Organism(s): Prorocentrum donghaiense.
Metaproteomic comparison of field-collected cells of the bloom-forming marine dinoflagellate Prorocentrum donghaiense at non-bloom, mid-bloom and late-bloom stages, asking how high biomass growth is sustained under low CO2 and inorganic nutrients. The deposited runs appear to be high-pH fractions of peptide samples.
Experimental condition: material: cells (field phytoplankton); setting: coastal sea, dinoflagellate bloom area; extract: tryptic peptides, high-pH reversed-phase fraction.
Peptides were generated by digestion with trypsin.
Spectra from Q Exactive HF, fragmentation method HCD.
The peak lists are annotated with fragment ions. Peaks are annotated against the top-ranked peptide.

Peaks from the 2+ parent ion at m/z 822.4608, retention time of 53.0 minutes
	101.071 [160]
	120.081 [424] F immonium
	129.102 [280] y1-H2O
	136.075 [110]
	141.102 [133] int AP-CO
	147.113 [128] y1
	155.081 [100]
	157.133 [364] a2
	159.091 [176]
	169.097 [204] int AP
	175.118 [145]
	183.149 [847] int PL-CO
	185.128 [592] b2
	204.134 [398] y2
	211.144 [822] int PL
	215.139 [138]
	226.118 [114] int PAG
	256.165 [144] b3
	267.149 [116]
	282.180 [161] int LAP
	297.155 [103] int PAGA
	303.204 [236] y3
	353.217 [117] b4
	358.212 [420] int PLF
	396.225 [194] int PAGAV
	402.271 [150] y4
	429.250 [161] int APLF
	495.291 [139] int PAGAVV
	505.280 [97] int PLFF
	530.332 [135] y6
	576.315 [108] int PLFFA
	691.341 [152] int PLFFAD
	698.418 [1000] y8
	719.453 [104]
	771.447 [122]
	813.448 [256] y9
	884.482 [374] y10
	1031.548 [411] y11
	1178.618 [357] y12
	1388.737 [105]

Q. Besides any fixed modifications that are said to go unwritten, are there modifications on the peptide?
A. None to report.

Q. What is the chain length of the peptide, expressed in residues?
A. Residues: 17.

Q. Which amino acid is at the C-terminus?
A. Lysine, symbol K.

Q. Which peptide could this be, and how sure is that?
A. ALAPLFFADPAGAVVGK, probability 0.99

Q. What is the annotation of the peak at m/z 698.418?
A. mz=698.418; ion=y8; description=the last 8 residues (PAGAVVGK), charge 1+